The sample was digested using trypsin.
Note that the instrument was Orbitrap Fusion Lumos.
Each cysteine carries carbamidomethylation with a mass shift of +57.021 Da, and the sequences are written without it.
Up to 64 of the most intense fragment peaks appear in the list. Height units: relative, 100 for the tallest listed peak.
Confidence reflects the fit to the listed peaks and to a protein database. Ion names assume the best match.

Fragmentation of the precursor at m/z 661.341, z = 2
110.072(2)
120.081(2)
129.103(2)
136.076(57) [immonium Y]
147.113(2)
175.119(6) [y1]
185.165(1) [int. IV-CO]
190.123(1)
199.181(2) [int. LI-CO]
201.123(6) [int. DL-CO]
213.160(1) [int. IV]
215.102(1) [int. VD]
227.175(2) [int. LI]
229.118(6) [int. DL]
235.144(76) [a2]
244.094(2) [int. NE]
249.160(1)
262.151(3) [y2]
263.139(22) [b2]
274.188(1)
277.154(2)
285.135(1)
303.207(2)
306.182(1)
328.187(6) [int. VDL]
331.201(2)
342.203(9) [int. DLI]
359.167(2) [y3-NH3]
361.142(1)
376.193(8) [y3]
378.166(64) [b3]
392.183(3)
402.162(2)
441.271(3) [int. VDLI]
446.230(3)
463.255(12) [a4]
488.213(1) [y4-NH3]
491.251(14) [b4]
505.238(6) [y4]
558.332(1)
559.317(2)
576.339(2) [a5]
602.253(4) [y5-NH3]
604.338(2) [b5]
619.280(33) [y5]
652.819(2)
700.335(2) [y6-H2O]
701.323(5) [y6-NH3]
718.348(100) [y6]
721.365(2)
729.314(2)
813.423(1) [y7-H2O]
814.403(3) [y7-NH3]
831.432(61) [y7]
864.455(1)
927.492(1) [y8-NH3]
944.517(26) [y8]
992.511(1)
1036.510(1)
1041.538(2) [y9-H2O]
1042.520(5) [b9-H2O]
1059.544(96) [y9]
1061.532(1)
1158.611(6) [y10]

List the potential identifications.
YVDLIVNENSR
Estimated confidence: almost certain

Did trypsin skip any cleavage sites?
None present.

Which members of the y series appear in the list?
y1, y2, y3, y4, y5, y6, y7, y8, y9 and y10.

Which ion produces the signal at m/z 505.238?
m/z 505.238 corresponds to y4, i.e. the last 4 residues (ENSR), charge 1+.

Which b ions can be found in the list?
b2, b3, b4 and b5.